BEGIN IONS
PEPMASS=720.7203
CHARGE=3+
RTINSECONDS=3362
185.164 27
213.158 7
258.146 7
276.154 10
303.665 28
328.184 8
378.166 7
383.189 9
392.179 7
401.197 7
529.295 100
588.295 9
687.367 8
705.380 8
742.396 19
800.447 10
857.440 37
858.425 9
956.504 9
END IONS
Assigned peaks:
276.154,y2 +EK
529.295,y5 +PGV
742.396,y7 +NV
857.440,y8 +D
956.504,y9 +V
705.380,b6
258.146,y2-H2O
687.367,b6-H2O
800.447,b7-H2O
383.189,int(PGVE)
392.179,int(IDY)
Rank 1: IIDYLSLIGDTVDNVPGVEK
Est. probability: 90%
Modifications: none; Molecular formula: C97H158N22O33; Theoretical neutral mass: 2159.1362 Da; Matched intensity: 69%; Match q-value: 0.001; Source protein: DNA polymerase 1 (Q9EXS4); Residues: 160-179; Neutral mass: 2159.139 Da; Stretches of unproven order: I1-S6, L7-T11, N14-V15, P16-V18, E19-K20

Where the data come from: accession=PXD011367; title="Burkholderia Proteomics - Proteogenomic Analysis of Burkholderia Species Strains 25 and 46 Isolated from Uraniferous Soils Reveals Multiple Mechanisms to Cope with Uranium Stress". The sample originates from Burkholderia sp. H5.7(2011). Sample conditions: strain: SRS-46; genome: SAMN08567954; material: cells; treatment: uranyl nitrate; dose: 1000 µM uranium; time: 1 day; medium: 4 M medium with 0.04% yeast extract. Proteins were cut into peptides with trypsin. Acquisition instrument: Q Exactive.